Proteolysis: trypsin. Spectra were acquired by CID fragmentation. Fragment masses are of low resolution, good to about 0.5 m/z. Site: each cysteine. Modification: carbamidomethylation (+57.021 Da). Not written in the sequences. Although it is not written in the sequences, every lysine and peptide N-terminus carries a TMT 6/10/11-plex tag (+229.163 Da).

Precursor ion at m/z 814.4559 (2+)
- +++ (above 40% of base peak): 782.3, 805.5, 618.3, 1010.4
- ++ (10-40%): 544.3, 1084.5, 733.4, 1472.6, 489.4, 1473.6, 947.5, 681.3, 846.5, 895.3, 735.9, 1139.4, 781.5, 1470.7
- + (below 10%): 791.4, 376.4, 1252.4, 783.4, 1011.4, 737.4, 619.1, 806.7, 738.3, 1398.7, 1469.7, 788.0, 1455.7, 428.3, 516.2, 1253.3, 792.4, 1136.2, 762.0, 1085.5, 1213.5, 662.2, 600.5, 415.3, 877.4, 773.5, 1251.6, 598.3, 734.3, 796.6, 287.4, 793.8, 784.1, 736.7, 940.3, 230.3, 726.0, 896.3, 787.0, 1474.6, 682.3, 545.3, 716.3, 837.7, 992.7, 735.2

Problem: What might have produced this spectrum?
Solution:
  GQEHTIDELK [99%]

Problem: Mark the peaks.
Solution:
376.4 → y1
489.4 → y2
618.3 → y3
733.4 → y4
846.5 → y5
947.5 → y6
1084.5 → y7
1213.5 → y8
415.3 → b2
544.3 → b3
681.3 → b4
782.3 → b5
895.3 → b6
1010.4 → b7
1139.4 → b8
1252.4 → b9
716.3 → y4-NH3
877.4 → b6-H2O
516.2 → a3
805.5 → parent-H2O²⁺
545.3 → b3 iso1
619.1 → y3 iso1
682.3 → b4 iso1
734.3 → y4 iso1
783.4 → b5 iso1
896.3 → b6 iso1
1011.4 → b7 iso1
1085.5 → y7 iso1
1253.3 → b9 iso1

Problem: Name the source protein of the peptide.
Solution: Microtubule-associated protein 2 (Map2, P20357), residues 484 to 493.